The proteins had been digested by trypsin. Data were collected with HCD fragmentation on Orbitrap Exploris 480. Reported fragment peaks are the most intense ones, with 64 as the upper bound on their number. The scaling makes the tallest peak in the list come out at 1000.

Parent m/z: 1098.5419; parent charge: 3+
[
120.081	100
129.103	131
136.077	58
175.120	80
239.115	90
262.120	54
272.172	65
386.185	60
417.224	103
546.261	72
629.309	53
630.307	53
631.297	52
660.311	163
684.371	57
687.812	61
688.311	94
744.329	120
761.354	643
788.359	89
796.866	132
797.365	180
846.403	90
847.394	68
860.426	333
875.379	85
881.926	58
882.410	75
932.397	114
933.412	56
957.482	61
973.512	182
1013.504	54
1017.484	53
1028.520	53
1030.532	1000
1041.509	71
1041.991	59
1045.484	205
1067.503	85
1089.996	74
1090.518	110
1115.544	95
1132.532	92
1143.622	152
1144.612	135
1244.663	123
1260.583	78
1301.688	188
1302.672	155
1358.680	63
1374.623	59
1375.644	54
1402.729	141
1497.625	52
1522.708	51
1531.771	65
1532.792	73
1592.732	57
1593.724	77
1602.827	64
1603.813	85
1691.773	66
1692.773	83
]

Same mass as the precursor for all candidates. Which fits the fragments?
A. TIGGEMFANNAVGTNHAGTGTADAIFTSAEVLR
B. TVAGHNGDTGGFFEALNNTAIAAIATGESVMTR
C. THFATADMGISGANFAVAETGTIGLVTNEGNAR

Option C, THFATADMGISGANFAVAETGTIGLVTNEGNAR. Count the b and y ions that match: 1 for A, 3 for B and 30 for C.

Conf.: 0.99
Assignments: imm. F 120.081 | y1 175.120 | b2 239.115 | internal-NF 262.120 | b3 386.185 | y4 417.224 | y5 546.261 | b6 629.309 | y6 660.311 | b14++ 687.812 | b14++ M+1 688.311 | b7 744.329 | y7 761.354 | b16-NH3++ 788.359 | b16++ 796.866 | b16++ M+1 797.365 | b17++ 846.403 | y8 860.426 | b8 875.379 | b18++ 881.926 | b9 932.397 | y9 973.512 | y10-NH3 1013.504 | a10 1017.484 | y10 1030.532 | b10 1045.484 | b22-NH3++ 1067.503 | b11 1132.532 | y11 1143.622 | y12 1244.663 | b13 1260.583 | y13 1301.688 | b14 1374.623 | y14 1402.729 | y15 1531.771 | b16 1592.732 | b16 M+1 1593.724 | y16 1602.827 | b17 1691.773 | b17 M+1 1692.773